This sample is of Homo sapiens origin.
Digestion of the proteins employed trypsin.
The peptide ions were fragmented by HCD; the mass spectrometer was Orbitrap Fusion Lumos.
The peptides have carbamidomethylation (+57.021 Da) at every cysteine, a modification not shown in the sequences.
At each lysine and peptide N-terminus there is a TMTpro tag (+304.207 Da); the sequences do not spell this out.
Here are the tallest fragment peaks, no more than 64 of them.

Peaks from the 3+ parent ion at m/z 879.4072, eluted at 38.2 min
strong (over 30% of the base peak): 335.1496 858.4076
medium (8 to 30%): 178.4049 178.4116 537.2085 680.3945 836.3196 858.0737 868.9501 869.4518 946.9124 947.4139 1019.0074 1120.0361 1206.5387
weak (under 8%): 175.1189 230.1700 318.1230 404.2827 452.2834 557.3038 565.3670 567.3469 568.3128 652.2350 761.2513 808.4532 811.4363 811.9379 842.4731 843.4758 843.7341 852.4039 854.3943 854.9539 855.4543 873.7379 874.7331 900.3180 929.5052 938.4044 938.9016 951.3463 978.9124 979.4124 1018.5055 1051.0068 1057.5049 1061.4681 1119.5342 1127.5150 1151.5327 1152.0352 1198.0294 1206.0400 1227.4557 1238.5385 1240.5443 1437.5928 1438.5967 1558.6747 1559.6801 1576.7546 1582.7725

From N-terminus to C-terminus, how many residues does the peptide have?
Peptide length = 19 residues.

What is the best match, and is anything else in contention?
FIDQGNRPLFEDM[Oxidation]TDSDCR [near certain]

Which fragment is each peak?
175.1189 -> y_1, 318.1230 -> y_2-NH3, 335.1496 -> y_2, 452.2834 -> b_1, 537.2085 -> y_4, 565.3670 -> b_2, 568.3128 -> b_7(2+), 652.2350 -> y_5, 680.3945 -> b_3, 808.4532 -> b_4, 811.4363 -> b_11(2+), 811.9379 -> b_11(2+)+i, 836.3196 -> y_7-CH4SO, 858.0737 -> precursor-CH4SO(3+), 868.9501 -> b_12(2+), 869.4518 -> b_12(2+)+i, 873.7379 -> precursor-NH3(3+), 900.3180 -> y_7, 946.9124 -> y_16-CH4SO(2+), 947.4139 -> y_16-CH4SO(2+)+i, 951.3463 -> y_8-CH4SO, 978.9124 -> y_16(2+), 979.4124 -> y_16(2+)+i, 1151.5327 -> b_17(2+), 1152.0352 -> b_17(2+)+i, 1227.4557 -> y_10-CH4SO, 1437.5928 -> y_12-CH4SO, 1438.5967 -> y_12-CH4SO+i

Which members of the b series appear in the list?
b1, b2, b3, b4, b7, b11, b12 and b17.

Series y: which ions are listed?
y1, y2, y4, y5, y7 and y16.